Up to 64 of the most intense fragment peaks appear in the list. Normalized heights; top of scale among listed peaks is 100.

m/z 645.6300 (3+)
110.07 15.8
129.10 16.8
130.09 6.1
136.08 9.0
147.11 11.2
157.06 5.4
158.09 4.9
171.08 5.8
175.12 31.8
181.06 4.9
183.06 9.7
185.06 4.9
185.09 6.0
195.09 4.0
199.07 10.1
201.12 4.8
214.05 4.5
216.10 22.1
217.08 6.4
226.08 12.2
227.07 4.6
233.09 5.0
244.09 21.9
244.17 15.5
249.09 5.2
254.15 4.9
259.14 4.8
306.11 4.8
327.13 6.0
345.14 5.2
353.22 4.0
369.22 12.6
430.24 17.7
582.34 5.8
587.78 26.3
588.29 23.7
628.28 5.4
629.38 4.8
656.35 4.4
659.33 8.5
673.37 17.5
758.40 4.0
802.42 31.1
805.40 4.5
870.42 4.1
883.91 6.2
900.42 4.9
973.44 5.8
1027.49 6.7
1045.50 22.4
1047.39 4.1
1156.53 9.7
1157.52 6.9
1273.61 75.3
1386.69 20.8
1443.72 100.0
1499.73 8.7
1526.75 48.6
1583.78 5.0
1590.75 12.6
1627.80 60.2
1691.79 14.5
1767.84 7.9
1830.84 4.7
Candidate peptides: {"NETM[Oxidation]GLVEQDESRPASR": 0.90}
PTMs: oxidation on M4
Monoisotopic mass: 1933.8800 Da
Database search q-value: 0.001
Neutral mass: 1933.868 Da
Fragment matches:
110.07 15.8 ?
129.10 16.8 ?
130.09 6.1 ?
136.08 9.0 ?
147.11 11.2 ?
157.06 5.4 ?
158.09 4.9 y1-17
171.08 5.8 ?
175.12 31.8 y1
181.06 4.9 ?
183.06 9.7 ?
185.06 4.9 ?
185.09 6.0 ?
195.09 4.0 ?
199.07 10.1 ES-18 internal
201.12 4.8 ?
214.05 4.5 ?
216.10 22.1 a2
217.08 6.4 ES internal
226.08 12.2 b2-18
227.07 4.6 b2-17
233.09 5.0 ?
244.09 21.9 b2
244.17 15.5 ?
249.09 5.2 TM[Oxidation] internal
254.15 4.9 ?
259.14 4.8 ?
306.11 4.8 TM[Oxidation]G internal
327.13 6.0 b3-18
345.14 5.2 b3
353.22 4.0 ?
369.22 12.6 ?
430.24 17.7 y4
582.34 5.8 ?
587.78 26.3 y10(2+)
588.29 23.7 ?
628.28 5.4 ?
629.38 4.8 ?
656.35 4.4 y6-17
659.33 8.5 ?
673.37 17.5 y6
758.40 4.0 ?
802.42 31.1 y7
805.40 4.5 ?
870.42 4.1 ?
883.91 6.2 ?
900.42 4.9 y8-17
973.44 5.8 ?
1027.49 6.7 y9-18
1045.50 22.4 y9
1047.39 4.1 ?
1156.53 9.7 y10-18
1157.52 6.9 y10-17
1273.61 75.3 y11
1386.69 20.8 y12
1443.72 100.0 y13
1499.73 8.7 ?
1526.75 48.6 y14-64
1583.78 5.0 ?
1590.75 12.6 y14
1627.80 60.2 y15-64
1691.79 14.5 y15
1767.84 7.9 ?
1830.84 4.7 ?

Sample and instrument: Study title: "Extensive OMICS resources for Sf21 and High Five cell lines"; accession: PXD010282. Organisms in this study: Spodoptera frugiperda and Trichoplusia ni. Experimental condition: strain: Sf21; material: cells; extract: tryptic peptides, high pH reversed-phase prefractionated; method: MaxQuant Andromeda peak list, HCD FTMS. Protein cleavage by trypsin. The peak lists were processed by MaxQuant, which moves fragments of known charge to their 1+ m/z.